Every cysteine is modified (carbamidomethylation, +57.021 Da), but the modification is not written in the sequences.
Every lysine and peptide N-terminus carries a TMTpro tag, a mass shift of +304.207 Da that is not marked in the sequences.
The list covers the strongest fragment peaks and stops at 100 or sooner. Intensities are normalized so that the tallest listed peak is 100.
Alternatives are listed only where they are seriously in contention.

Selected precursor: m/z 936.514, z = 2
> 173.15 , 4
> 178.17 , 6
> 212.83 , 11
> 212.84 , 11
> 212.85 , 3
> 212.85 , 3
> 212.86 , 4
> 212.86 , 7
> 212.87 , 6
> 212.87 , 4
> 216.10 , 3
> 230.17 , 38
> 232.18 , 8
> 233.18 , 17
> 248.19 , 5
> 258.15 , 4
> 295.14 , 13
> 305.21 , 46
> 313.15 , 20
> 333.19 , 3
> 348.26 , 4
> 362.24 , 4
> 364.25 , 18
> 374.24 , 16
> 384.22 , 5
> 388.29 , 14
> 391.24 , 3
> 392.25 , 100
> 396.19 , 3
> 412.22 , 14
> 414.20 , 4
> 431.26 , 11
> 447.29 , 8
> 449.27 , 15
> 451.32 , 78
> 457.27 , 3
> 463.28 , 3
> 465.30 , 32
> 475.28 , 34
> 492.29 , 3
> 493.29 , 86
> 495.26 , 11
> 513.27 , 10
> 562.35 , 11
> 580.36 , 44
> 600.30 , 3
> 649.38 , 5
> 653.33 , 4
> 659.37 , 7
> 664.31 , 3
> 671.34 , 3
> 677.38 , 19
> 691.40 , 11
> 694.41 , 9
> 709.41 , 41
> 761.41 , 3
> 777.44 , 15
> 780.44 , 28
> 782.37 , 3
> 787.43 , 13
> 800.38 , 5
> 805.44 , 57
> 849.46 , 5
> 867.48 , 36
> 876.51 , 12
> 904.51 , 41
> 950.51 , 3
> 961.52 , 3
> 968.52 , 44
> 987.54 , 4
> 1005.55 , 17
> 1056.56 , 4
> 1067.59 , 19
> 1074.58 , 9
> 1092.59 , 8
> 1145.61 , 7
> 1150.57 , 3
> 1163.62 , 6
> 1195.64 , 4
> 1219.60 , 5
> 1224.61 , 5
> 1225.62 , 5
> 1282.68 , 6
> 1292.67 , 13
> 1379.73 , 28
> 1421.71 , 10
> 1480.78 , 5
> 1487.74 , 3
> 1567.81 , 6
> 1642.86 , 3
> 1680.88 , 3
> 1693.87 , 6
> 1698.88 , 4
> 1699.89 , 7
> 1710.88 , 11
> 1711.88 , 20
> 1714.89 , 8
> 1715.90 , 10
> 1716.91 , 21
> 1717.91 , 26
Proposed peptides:
* STPSQVTSAEEK, probability 0.99
PTMs: only the fixed ones
Formula: C67[13C]14H136N16[15N]4O29
Monoisotopic mass: 1871.0133 Da
Backbone bonds with an ion: 11 of 11
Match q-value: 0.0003
Observed mass: 1871.013 Da
Peak labels:
y1 451.32
y2 580.36
y3 709.41
y4 780.44
y5 867.48
y6 968.52
y7 1067.59
y8 1195.64
y9 1282.68
y10 1379.73
y11 1480.78
b1 392.25
b2 493.29
b4 677.38
b5 805.44
b6 904.51
b7 1005.55
b8 1092.59
b9 1163.62
b10 1292.67
b11 1421.71
y3-18 691.40
y5-18 849.46
y6-18 950.51
b2-18 475.28
b4-18 659.37
b5-18 787.43
b7-18 987.54
b8-18 1074.58
b9-18 1145.61
a1 364.25
a2 465.30
a3 562.35
a4 649.38
a5 777.44
a6 876.51
SQ internal 216.10
PSQ-18 internal 295.14
PSQ internal 313.15
PSQV internal 412.22
TPSQ internal 414.20
PSQVT internal 513.27
PSQVTS internal 600.30
whole tag 305.21

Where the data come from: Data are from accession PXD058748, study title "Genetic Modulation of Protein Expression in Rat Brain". The sample comes from Rattus norvegicus. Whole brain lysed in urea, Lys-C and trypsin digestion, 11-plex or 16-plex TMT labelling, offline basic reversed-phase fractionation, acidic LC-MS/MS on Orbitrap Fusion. The sample: material: whole brain. The sample was digested using trypsin. The measurements used Orbitrap Fusion as the mass spectrometer and HCD for fragmentation.